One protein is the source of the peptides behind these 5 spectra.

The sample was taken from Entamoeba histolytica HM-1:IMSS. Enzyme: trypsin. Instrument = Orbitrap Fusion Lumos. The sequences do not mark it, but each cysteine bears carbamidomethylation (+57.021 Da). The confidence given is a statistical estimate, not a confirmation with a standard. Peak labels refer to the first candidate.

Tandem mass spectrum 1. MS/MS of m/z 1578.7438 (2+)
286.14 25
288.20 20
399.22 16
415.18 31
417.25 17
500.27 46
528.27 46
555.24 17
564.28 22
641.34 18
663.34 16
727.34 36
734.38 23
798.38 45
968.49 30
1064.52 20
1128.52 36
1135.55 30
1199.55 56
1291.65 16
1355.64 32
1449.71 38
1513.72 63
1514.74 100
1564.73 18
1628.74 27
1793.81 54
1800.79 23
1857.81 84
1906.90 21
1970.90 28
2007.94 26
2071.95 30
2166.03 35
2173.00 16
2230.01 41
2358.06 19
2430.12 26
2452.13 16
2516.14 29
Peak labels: 288.20 y2 +LR, 417.25 y3 +E, 564.28 y4 +M(ox), 727.34 y5 +Y, 798.38 y6 +A, 968.49 y8 +GL, 1128.52 y9 +C, 1199.55 y10 +A, 1355.64 y12 +GV, 1513.72 y14 +GT, 1628.74 y15 +D, 1800.79 y17 +GD, 1857.81 y18 +G, 1970.90 y19 +L, 2071.95 y20 +T, 2173.00 y21 +T, 2230.01 y22 +G, 2358.06 y23 +Q, 2516.14 y25 +SA, 415.18 b4, 528.27 b5 +I, 641.34 b6 +L, 663.34 y5-CH4SO, 734.38 y6-CH4SO, 1064.52 y9-CH4SO, 1135.55 y10-CH4SO, 1291.65 y12-CH4SO, 1449.71 y14-CH4SO, 1564.73 y15-CH4SO, 1793.81 y18-CH4SO, 1906.90 y19-CH4SO, 2007.94 y20-CH4SO, 2452.13 y25-CH4SO, 500.27 a5, 286.14 int. DGI, 399.22 int. DGIL
First choice: LEDGILSAQGTTLGGDDGTGVACGLAYM(ox)ELR
Match confidence: 0.99

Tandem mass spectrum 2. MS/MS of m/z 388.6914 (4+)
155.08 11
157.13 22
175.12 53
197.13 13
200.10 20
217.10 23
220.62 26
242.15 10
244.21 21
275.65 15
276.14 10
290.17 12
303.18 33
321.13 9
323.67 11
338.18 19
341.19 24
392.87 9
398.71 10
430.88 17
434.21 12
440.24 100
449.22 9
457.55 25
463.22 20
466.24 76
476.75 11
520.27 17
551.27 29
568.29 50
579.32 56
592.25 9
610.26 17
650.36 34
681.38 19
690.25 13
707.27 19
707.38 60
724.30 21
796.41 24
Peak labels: 175.12 y1 +R, 303.18 y2 +Q, 440.24 y3 +H, 220.62 y3 2+, 568.29 y4 +Q, 681.38 y5 +I, 341.19 y5 2+, 796.41 y6 +D, 398.71 y6 2+, 476.75 y8 2+ +GV, 520.27 y9 2+ +S, 392.87 y10 3+ +H, 430.88 y12 3+ +GG, 551.27 y4-NH3, 276.14 y4-NH3 2+, 242.15 int. IQ
First choice: FNGGHSGVDIQHQR
Match confidence: 0.99

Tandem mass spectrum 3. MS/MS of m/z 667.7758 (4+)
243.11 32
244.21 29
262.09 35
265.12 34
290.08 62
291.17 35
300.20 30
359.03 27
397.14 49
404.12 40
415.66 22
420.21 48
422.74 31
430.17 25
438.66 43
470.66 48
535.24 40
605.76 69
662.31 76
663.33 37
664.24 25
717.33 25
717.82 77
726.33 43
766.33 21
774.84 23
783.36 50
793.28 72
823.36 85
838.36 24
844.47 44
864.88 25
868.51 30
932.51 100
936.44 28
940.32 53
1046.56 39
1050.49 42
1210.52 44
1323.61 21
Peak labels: 291.17 y3 +GSK, 420.21 y4 +E, 535.24 y5 +D, 663.33 y6 +K, 823.36 y7 +C, 936.44 y8 +I, 1050.49 y9 +N, 1210.52 y10 +C, 605.76 y10 2+, 1323.61 y11 +L, 662.31 y11 2+, 726.33 y12 2+ +Q, 783.36 y13 2+ +N, 864.88 y14 2+ +Y, 430.17 b3 +YEH, 664.24 b5 +SM(ox), 793.28 b6 +E, 397.14 b6 2+, 940.32 b7 +M(ox), 470.66 b7 2+, 717.33 y12-H2O 2+, 717.82 y12-NH3 2+, 774.84 y13-NH3 2+, 265.12 a2, 243.11 int. NQ
First choice: YEHSM(ox)EM(ox)YNQLCNICKDEGSK
Match confidence: 0.99

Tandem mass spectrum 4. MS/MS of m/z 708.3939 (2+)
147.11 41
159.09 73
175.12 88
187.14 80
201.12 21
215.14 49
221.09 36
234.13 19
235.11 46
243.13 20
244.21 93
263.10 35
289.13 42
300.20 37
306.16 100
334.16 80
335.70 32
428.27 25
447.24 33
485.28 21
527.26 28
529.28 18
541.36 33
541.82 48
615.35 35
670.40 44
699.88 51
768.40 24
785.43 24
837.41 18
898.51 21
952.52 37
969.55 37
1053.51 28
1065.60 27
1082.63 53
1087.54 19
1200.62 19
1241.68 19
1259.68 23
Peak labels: 175.12 y1 +R, 428.27 y3 +PR, 541.36 y4 +I, 670.40 y5 +E, 335.70 y5 2+, 785.43 y6 +D, 898.51 y7 +L, 969.55 y8 +A, 485.28 y8 2+, 1082.63 y9 +L, 541.82 y9 2+, 615.35 y10 2+ +F, 334.16 b2 +WF, 447.24 b3 +L, 1241.68 b10, 768.40 y6-NH3, 952.52 y8-NH3, 1065.60 y9-NH3, 306.16 a2, 699.88 prec-NH3 2+, 215.14 int. EI-CO, 243.13 int. EI, 159.09 Imm-W
First choice: WFLALDEIPRR
Match confidence: 0.99

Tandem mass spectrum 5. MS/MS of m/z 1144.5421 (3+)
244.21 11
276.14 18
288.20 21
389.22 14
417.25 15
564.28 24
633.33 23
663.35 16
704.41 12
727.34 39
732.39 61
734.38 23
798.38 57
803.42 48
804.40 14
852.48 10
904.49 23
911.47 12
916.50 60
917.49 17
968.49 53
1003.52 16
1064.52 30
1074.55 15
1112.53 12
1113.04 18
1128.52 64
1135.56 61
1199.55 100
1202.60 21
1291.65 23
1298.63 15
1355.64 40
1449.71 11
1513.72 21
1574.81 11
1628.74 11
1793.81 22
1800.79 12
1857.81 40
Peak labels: 288.20 y2 +LR, 417.25 y3 +E, 564.28 y4 +M(ox), 727.34 y5 +Y, 798.38 y6 +A, 911.47 y7 +L, 968.49 y8 +G, 1128.52 y9 +C, 1199.55 y10 +A, 1298.63 y11 +V, 1355.64 y12 +G, 1513.72 y14 +GT, 1628.74 y15 +D, 1800.79 y17 +GD, 1857.81 y18 +G, 276.14 b2 +M(ox)K, 389.22 b3 +L, 1003.52 b9, 1074.55 b10 +A, 1202.60 b11 +Q, 1574.81 b15, 663.35 y5-CH4SO, 734.38 y6-CH4SO, 904.49 y8-CH4SO, 1064.52 y9-CH4SO, 1135.56 y10-CH4SO, 1291.65 y12-CH4SO, 1449.71 y14-CH4SO, 1793.81 y18-CH4SO, 852.48 b8-CH4SO
First choice: M(ox)KLEDGILSAQGTTLGGDDGTGVACGLAYM(ox)ELR
Match confidence: 0.99

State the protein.
Aminoacyl-histidine dipeptidase, putative (EHI_042170, C4M4H1).

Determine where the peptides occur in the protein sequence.
YEHSMEMYNQLCNICKDEGSK (9-29), WFLALDEIPRR (34-44), MKLEDGILSAQGTTLGGDDGTGVACGLAYMELR (117-149), LEDGILSAQGTTLGGDDGTGVACGLAYMELR (119-149), FNGGHSGVDIQHQR (234-247).

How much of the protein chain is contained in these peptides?
Sequence coverage: 79/516 residues, 15%.